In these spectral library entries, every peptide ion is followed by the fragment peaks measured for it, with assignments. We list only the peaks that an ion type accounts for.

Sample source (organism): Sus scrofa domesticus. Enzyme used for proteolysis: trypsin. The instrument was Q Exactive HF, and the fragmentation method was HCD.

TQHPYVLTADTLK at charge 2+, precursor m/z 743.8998
MZ=110.072|INT=100 = imm. H
MZ=129.103|INT=11 = y1-18
MZ=130.086|INT=9 = y1-17
MZ=147.113|INT=20 = y1
MZ=213.088|INT=2 = b2-17
MZ=230.114|INT=10 = b2
MZ=233.128|INT=9 = PY-28 internal
MZ=235.119|INT=14 = HP internal
MZ=260.197|INT=7 = y2
MZ=261.123|INT=13 = PY internal
MZ=349.162|INT=22 = b3-18
MZ=360.192|INT=18 = PYV internal
MZ=361.245|INT=12 = y3
MZ=367.173|INT=68 = b3
MZ=473.276|INT=6 = PYVL internal
MZ=476.273|INT=6 = y4
MZ=547.310|INT=8 = y5
MZ=560.817|INT=6 = y10^2
MZ=574.321|INT=3 = PYVLT internal
MZ=620.340|INT=28 = y11-18^2
MZ=627.287|INT=2 = b5
MZ=629.347|INT=15 = y11^2
MZ=645.358|INT=3 = PYVLTA internal
MZ=648.359|INT=11 = y6
MZ=726.353|INT=6 = b6
MZ=761.441|INT=13 = y7
MZ=839.444|INT=5 = b7
MZ=860.513|INT=10 = y8
MZ=1023.573|INT=12 = y9
MZ=1102.621|INT=5 = y10-18
MZ=1120.626|INT=71 = y10
MZ=1126.553|INT=4 = b10
MZ=1209.591|INT=3 = b11-18
MZ=1239.672|INT=3 = y11-18
MZ=1257.691|INT=5 = y11
Est. probability: 99%

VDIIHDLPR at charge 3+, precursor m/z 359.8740
MZ=86.097|INT=76 = imm. L/I
MZ=88.040|INT=2 = imm. D
MZ=110.072|INT=61 = imm. H
MZ=112.087|INT=3 = imm. R-17
MZ=158.093|INT=1 = y1-17
MZ=175.119|INT=17 = y1
MZ=187.108|INT=10 = a2
MZ=199.181|INT=9 = II-28 internal
MZ=201.124|INT=69 = DI-28 internal
MZ=215.103|INT=6 = b2
MZ=223.156|INT=4 = IH-28 internal
MZ=227.177|INT=1 = II internal
MZ=229.119|INT=28 = DI internal
MZ=251.150|INT=11 = IH internal
MZ=253.094|INT=14 = HD internal
MZ=255.145|INT=12 = y2-17
MZ=272.172|INT=18 = y2
MZ=319.175|INT=100 = y5^2
MZ=364.234|INT=2 = IIH internal
MZ=366.177|INT=12 = IHD internal
MZ=368.231|INT=2 = y3-17
MZ=375.717|INT=23 = y6^2
MZ=385.256|INT=47 = y3
MZ=432.259|INT=2 = y7^2
MZ=479.261|INT=4 = DIIH internal
MZ=481.257|INT=2 = y8-17^2
MZ=483.258|INT=2 = y4-17
MZ=489.772|INT=9 = y8^2
MZ=500.284|INT=47 = y4
MZ=620.314|INT=3 = y5-17
MZ=637.342|INT=48 = y5
MZ=750.426|INT=17 = y6
Est. probability: 99%